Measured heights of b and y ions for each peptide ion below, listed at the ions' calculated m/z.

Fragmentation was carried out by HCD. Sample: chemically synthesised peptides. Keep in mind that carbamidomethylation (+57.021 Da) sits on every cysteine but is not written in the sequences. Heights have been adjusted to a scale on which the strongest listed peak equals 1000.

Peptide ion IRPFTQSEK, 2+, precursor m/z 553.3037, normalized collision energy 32
m/z: 147.1128; height: 761; annotation: y1
m/z: 270.1924; height: 594; annotation: b2
m/z: 276.1554; height: 191; annotation: y2
m/z: 308.1843; height: 30; annotation: b5++
m/z: 363.1874; height: 336; annotation: y3
m/z: 372.2136; height: 102; annotation: b6++
m/z: 415.7296; height: 88; annotation: b7++
m/z: 418.7111; height: 102; annotation: y7++
m/z: 491.2460; height: 67; annotation: y4
m/z: 496.7616; height: 121; annotation: y8++
m/z: 514.3137; height: 162; annotation: b4
m/z: 592.2937; height: 148; annotation: y5
m/z: 615.3613; height: 292; annotation: b5
m/z: 739.3621; height: 70; annotation: y6
m/z: 743.4199; height: 564; annotation: b6
m/z: 830.4519; height: 511; annotation: b7
m/z: 836.4149; height: 988; annotation: y7
m/z: 959.4945; height: 1000; annotation: b8
m/z: 992.5160; height: 26; annotation: y8

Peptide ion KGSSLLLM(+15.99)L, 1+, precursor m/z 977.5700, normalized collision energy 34
m/z: 186.1237; height: 46; annotation: b2
m/z: 273.1557; height: 108; annotation: b3
m/z: 279.1373; height: 192; annotation: y2
m/z: 360.1878; height: 69; annotation: b4
m/z: 392.2214; height: 134; annotation: y3
m/z: 473.2718; height: 497; annotation: b5
m/z: 505.3054; height: 41; annotation: y4
m/z: 586.3559; height: 1000; annotation: b6
m/z: 618.3895; height: 33; annotation: y5
m/z: 699.4399; height: 990; annotation: b7
m/z: 705.4215; height: 19; annotation: y6
m/z: 846.4753; height: 141; annotation: b8

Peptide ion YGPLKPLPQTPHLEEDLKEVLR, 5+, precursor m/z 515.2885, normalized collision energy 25
m/z: 175.1190; height: 24; annotation: y1
m/z: 221.0921; height: 282; annotation: b2
m/z: 280.1656; height: 10; annotation: b5++
m/z: 288.2030; height: 10; annotation: y2
m/z: 318.1448; height: 34; annotation: b3
m/z: 322.7081; height: 53; annotation: y5++
m/z: 328.6920; height: 23; annotation: b6++
m/z: 379.2502; height: 739; annotation: y6++
m/z: 385.2340; height: 79; annotation: b7++
m/z: 387.2714; height: 34; annotation: y3
m/z: 415.2346; height: 8; annotation: y10+++
m/z: 431.2289; height: 35; annotation: b4
m/z: 433.7604; height: 14; annotation: b8++
m/z: 436.7636; height: 16; annotation: y7++
m/z: 460.9209; height: 11; annotation: y11+++
m/z: 493.2718; height: 80; annotation: y12+++
m/z: 497.7896; height: 10; annotation: b9++
m/z: 501.2849; height: 26; annotation: y8++
m/z: 516.3140; height: 342; annotation: y4
m/z: 526.9544; height: 31; annotation: y13+++
m/z: 548.3135; height: 10; annotation: b10++
m/z: 559.3239; height: 36; annotation: b5
m/z: 565.8062; height: 15; annotation: y9++
m/z: 569.6406; height: 35; annotation: y14+++
m/z: 601.9915; height: 1000; annotation: y15+++
m/z: 605.9807; height: 73; annotation: b16+++
m/z: 622.3483; height: 56; annotation: y10++
m/z: 639.6862; height: 38; annotation: y16+++
m/z: 644.4090; height: 27; annotation: y5
m/z: 656.3766; height: 19; annotation: b6
m/z: 665.3693; height: 12; annotation: b12++
m/z: 672.0371; height: 189; annotation: y17+++
m/z: 690.8777; height: 19; annotation: y11++
m/z: 714.7354; height: 43; annotation: y18+++
m/z: 739.4041; height: 96; annotation: y12++
m/z: 769.4607; height: 68; annotation: b7
m/z: 789.9279; height: 55; annotation: y13++
m/z: 902.4836; height: 78; annotation: y15++

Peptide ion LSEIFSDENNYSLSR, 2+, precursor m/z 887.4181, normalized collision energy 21
m/z: 175.1190; height: 81; annotation: y1
m/z: 201.1234; height: 99; annotation: b2
m/z: 262.1510; height: 264; annotation: y2
m/z: 330.1660; height: 699; annotation: b3
m/z: 375.2350; height: 110; annotation: y3
m/z: 443.2500; height: 424; annotation: b4
m/z: 462.2671; height: 347; annotation: y4
m/z: 590.3184; height: 253; annotation: b5
m/z: 592.7626; height: 9; annotation: y10++
m/z: 625.3304; height: 142; annotation: y5
m/z: 666.2968; height: 104; annotation: y11++
m/z: 677.3505; height: 60; annotation: b6
m/z: 722.8388; height: 159; annotation: y12++
m/z: 739.3734; height: 110; annotation: y6
m/z: 787.3601; height: 135; annotation: y13++
m/z: 792.3774; height: 76; annotation: b7
m/z: 830.8761; height: 57; annotation: y14++
m/z: 853.4163; height: 215; annotation: y7
m/z: 921.4200; height: 50; annotation: b8
m/z: 982.4589; height: 205; annotation: y8
m/z: 1035.4629; height: 32; annotation: b9
m/z: 1097.4858; height: 323; annotation: y9
m/z: 1149.5059; height: 37; annotation: b10
m/z: 1184.5178; height: 1000; annotation: y10
m/z: 1312.5692; height: 97; annotation: b11
m/z: 1331.5862; height: 977; annotation: y11
m/z: 1399.6012; height: 17; annotation: b12
m/z: 1444.6703; height: 135; annotation: y12
m/z: 1512.6853; height: 29; annotation: b13
m/z: 1573.7129; height: 22; annotation: y13
m/z: 1599.7173; height: 9; annotation: b14

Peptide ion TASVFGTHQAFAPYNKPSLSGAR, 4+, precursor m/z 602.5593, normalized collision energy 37
m/z: 173.0921; height: 245; annotation: b2
m/z: 175.1190; height: 68; annotation: y1
m/z: 260.1241; height: 58; annotation: b3
m/z: 303.1775; height: 11; annotation: y3
m/z: 344.1928; height: 50; annotation: y7++
m/z: 390.2096; height: 45; annotation: y4
m/z: 408.2403; height: 28; annotation: y8++
m/z: 546.7935; height: 10; annotation: y10++
m/z: 574.2863; height: 11; annotation: b16+++
m/z: 590.3256; height: 123; annotation: y6
m/z: 595.3198; height: 109; annotation: y11++
m/z: 630.8384; height: 37; annotation: y12++
m/z: 664.3301; height: 10; annotation: b7
m/z: 683.6815; height: 14; annotation: y19+++
m/z: 687.3784; height: 1000; annotation: y7
m/z: 739.8912; height: 22; annotation: y14++
m/z: 803.9205; height: 11; annotation: y15++
m/z: 815.4734; height: 69; annotation: y8
m/z: 872.4499; height: 21; annotation: y16++
m/z: 929.5163; height: 92; annotation: y9
m/z: 951.4845; height: 11; annotation: y18++
m/z: 1025.0187; height: 11; annotation: y19++
m/z: 1092.5796; height: 44; annotation: y10
m/z: 1189.6324; height: 80; annotation: y11
m/z: 1260.6696; height: 22; annotation: y12
m/z: 1407.7379; height: 10; annotation: y13

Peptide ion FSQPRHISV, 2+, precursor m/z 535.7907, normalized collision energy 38
m/z: 118.0863; height: 259; annotation: y1
m/z: 205.1183; height: 286; annotation: y2
m/z: 228.1343; height: 265; annotation: y4++
m/z: 235.1077; height: 111; annotation: b2
m/z: 377.1932; height: 138; annotation: b6++
m/z: 455.2613; height: 87; annotation: y4
m/z: 616.3202; height: 356; annotation: b5
m/z: 708.4152; height: 1000; annotation: y6
m/z: 753.3791; height: 752; annotation: b6
m/z: 836.4737; height: 145; annotation: y7
m/z: 923.5057; height: 413; annotation: y8

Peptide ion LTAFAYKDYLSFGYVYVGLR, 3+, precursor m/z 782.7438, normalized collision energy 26
m/z: 175.1190; height: 421; annotation: y1
m/z: 215.1390; height: 242; annotation: b2
m/z: 288.2030; height: 46; annotation: y2
m/z: 345.2245; height: 313; annotation: y3
m/z: 433.2445; height: 24; annotation: b4
m/z: 444.2929; height: 234; annotation: y4
m/z: 504.2816; height: 33; annotation: b5
m/z: 537.2925; height: 114; annotation: y9++
m/z: 580.8086; height: 40; annotation: y10++
m/z: 607.3562; height: 909; annotation: y5
m/z: 637.3268; height: 45; annotation: b11++
m/z: 667.3450; height: 108; annotation: b6
m/z: 706.4246; height: 729; annotation: y6
m/z: 710.8610; height: 34; annotation: b12++
m/z: 739.3718; height: 222; annotation: b13++
m/z: 776.3958; height: 348; annotation: y13++
m/z: 820.9034; height: 103; annotation: b14++
m/z: 840.4432; height: 42; annotation: y14++
m/z: 869.4880; height: 411; annotation: y7
m/z: 910.4669; height: 112; annotation: b8
m/z: 921.9749; height: 116; annotation: y15++
m/z: 926.5094; height: 1000; annotation: y8
m/z: 957.4935; height: 144; annotation: y16++
m/z: 1031.0277; height: 144; annotation: y17++
m/z: 1066.5463; height: 304; annotation: y18++
m/z: 1073.5779; height: 398; annotation: y9
m/z: 1117.0701; height: 44; annotation: y19++
m/z: 1160.6099; height: 230; annotation: y10
m/z: 1186.6143; height: 124; annotation: b10
m/z: 1273.6464; height: 164; annotation: b11
m/z: 1477.7362; height: 40; annotation: b13

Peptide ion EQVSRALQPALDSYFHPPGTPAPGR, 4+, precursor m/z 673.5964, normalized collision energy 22
m/z: 175.1190; height: 4; annotation: y1
m/z: 249.1452; height: 7; annotation: y5++
m/z: 258.1085; height: 20; annotation: b2
m/z: 357.1768; height: 4; annotation: b3
m/z: 392.7192; height: 7; annotation: b7++
m/z: 425.2325; height: 18; annotation: y9++
m/z: 444.2089; height: 3; annotation: b4
m/z: 456.7485; height: 41; annotation: b8++
m/z: 493.7620; height: 5; annotation: y10++
m/z: 497.2831; height: 10; annotation: y5
m/z: 505.2749; height: 7; annotation: b9++
m/z: 537.9353; height: 5; annotation: y15+++
m/z: 540.7935; height: 24; annotation: b10++
m/z: 567.2961; height: 7; annotation: y11++
m/z: 593.9653; height: 177; annotation: y17+++
m/z: 597.3355; height: 4; annotation: b11++
m/z: 598.3307; height: 5; annotation: y6
m/z: 600.3100; height: 10; annotation: b5
m/z: 636.6515; height: 8; annotation: y18+++
m/z: 648.8278; height: 11; annotation: y12++
m/z: 655.3522; height: 17; annotation: y7
m/z: 671.3471; height: 7; annotation: b6
m/z: 674.3462; height: 1000; annotation: y19+++
m/z: 692.3439; height: 26; annotation: y13++
m/z: 732.3675; height: 10; annotation: b20+++
m/z: 749.8573; height: 75; annotation: y14++
m/z: 779.0696; height: 14; annotation: y22+++
m/z: 784.4312; height: 11; annotation: b7
m/z: 806.3994; height: 66; annotation: y15++
m/z: 812.0924; height: 45; annotation: y23+++
m/z: 841.9179; height: 17; annotation: y16++
m/z: 849.4577; height: 17; annotation: y9
m/z: 890.4443; height: 163; annotation: y17++
m/z: 912.4897; height: 29; annotation: b8
m/z: 954.4736; height: 7; annotation: y18++

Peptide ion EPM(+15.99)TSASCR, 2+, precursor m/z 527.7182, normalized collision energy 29
m/z: 175.1190; height: 230; annotation: y1
m/z: 335.1496; height: 63; annotation: y2
m/z: 414.6706; height: 69; annotation: y7++
m/z: 422.1816; height: 514; annotation: y3
m/z: 463.1969; height: 238; annotation: y8++
m/z: 493.2188; height: 776; annotation: y4
m/z: 580.2508; height: 1000; annotation: y5
m/z: 681.2985; height: 926; annotation: y6
m/z: 828.3339; height: 157; annotation: y7

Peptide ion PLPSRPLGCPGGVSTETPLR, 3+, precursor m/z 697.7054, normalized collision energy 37
m/z: 175.1190; height: 76; annotation: y1
m/z: 211.1441; height: 167; annotation: b2
m/z: 385.2558; height: 44; annotation: y3
m/z: 486.3035; height: 117; annotation: y4
m/z: 557.2986; height: 38; annotation: y11++
m/z: 615.3461; height: 36; annotation: y5
m/z: 716.3937; height: 48; annotation: y6
m/z: 803.4258; height: 183; annotation: y7
m/z: 892.4596; height: 35; annotation: y17++
m/z: 902.4942; height: 26; annotation: y8
m/z: 940.9860; height: 1000; annotation: y18++
m/z: 959.5156; height: 54; annotation: y9
m/z: 997.5280; height: 74; annotation: y19++
m/z: 1016.5371; height: 66; annotation: y10
m/z: 1113.5898; height: 115; annotation: y11
m/z: 1189.6146; height: 21; annotation: b12
m/z: 1330.6420; height: 20; annotation: y13
m/z: 1540.7788; height: 43; annotation: y15

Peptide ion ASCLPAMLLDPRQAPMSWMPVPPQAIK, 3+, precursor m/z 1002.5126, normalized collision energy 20
m/z: 147.1128; height: 20; annotation: y1
m/z: 159.0764; height: 17; annotation: b2
m/z: 319.1071; height: 315; annotation: b3
m/z: 425.2633; height: 38; annotation: y8++
m/z: 432.1911; height: 262; annotation: b4
m/z: 490.7835; height: 23; annotation: y9++
m/z: 529.2439; height: 22; annotation: b5
m/z: 600.2810; height: 27; annotation: b6
m/z: 653.3981; height: 159; annotation: y6
m/z: 731.3215; height: 63; annotation: b7
m/z: 741.3858; height: 57; annotation: y13++
m/z: 762.8867; height: 29; annotation: b14++
m/z: 844.4056; height: 69; annotation: b8
m/z: 849.5193; height: 345; annotation: y8
m/z: 957.4896; height: 73; annotation: b9
m/z: 967.5106; height: 513; annotation: y17++
m/z: 980.5598; height: 99; annotation: y9
m/z: 1013.4890; height: 33; annotation: b18++
m/z: 1025.0240; height: 129; annotation: y18++
m/z: 1072.5166; height: 81; annotation: b10
m/z: 1079.0093; height: 135; annotation: b19++
m/z: 1081.5660; height: 119; annotation: y19++
m/z: 1138.1082; height: 117; annotation: y20++
m/z: 1203.6284; height: 69; annotation: y21++
m/z: 1239.1470; height: 29; annotation: y22++
m/z: 1253.6711; height: 38; annotation: y11
m/z: 1287.6733; height: 1000; annotation: y23++
m/z: 1325.6704; height: 57; annotation: b12
m/z: 1344.2153; height: 24; annotation: y24++
m/z: 1481.7643; height: 22; annotation: y13
m/z: 1524.7661; height: 23; annotation: b14

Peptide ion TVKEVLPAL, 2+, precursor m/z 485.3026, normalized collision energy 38
m/z: 132.1019; height: 666; annotation: y1
m/z: 201.1234; height: 273; annotation: b2
m/z: 203.1390; height: 268; annotation: y2
m/z: 300.1918; height: 1000; annotation: y3
m/z: 329.2183; height: 207; annotation: b3
m/z: 335.7103; height: 13; annotation: b6++
m/z: 384.2367; height: 33; annotation: b7++
m/z: 413.2758; height: 72; annotation: y4
m/z: 458.2609; height: 604; annotation: b4
m/z: 557.3293; height: 656; annotation: b5
m/z: 670.4134; height: 796; annotation: b6
m/z: 769.4818; height: 45; annotation: y7
m/z: 838.5033; height: 40; annotation: b8